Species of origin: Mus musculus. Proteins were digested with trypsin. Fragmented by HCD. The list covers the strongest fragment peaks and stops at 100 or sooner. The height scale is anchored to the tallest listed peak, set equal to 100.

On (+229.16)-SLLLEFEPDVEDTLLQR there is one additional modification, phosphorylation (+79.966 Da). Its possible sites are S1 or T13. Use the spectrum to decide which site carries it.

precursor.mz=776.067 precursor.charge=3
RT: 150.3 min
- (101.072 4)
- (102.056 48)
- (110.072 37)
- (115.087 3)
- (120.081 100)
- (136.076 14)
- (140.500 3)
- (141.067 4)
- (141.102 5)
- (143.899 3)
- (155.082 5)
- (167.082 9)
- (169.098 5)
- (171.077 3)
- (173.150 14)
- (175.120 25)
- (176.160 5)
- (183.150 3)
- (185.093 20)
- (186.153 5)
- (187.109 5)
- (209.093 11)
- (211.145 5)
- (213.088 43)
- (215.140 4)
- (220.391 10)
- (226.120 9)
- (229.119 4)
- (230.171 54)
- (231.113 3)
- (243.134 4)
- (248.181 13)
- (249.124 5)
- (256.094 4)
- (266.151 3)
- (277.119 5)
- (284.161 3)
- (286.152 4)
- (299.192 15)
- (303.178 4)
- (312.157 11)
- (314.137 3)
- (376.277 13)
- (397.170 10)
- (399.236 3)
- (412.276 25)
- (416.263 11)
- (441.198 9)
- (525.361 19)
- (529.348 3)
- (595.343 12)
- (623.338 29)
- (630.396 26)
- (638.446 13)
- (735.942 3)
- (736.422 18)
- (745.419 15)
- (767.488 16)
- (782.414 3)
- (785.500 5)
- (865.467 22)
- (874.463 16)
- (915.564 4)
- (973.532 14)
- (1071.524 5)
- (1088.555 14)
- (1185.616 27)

Site: S1. Peptide: (+229.16)-S(+79.97)LLLEFEPDVEDTLLQR. b3 at 623.338, y5 at 630.396 and y10 at 1185.616 can be matched with the modification on S1, but not with it on T13.

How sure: 99%
Ion assignments: y1 (175.12) | y2 (303.18) | y3 (416.26) | y4 (529.35) | y5 (630.40) | y6 (745.42) | y7 (874.46) | y8 (973.53) | y9 (1088.56) | y10 (1185.62) | b1 (397.17) | b3 (623.34) | b4 (736.42) | b5 (865.47) | y2-NH3 (286.15) | y3-NH3 (399.24) | y9-NH3 (1071.52) | b2-H3PO4 (412.28) | b3-H3PO4 (525.36) | b4-H3PO4 (638.45) | b5-H3PO4 (767.49) | a3 (595.34) | int(PD-CO) (185.09) | int(PD) (213.09) | int(TL) (215.14) | int(VE) (229.12) | int(LE) (243.13) | int(EF-CO) (249.12) | int(EF) (277.12) | int(PDV) (312.16) | int(EPDV) (441.20) | Imm-Q (101.07) | Imm-E (102.06) | Imm-F (120.08) | whole tag (230.17)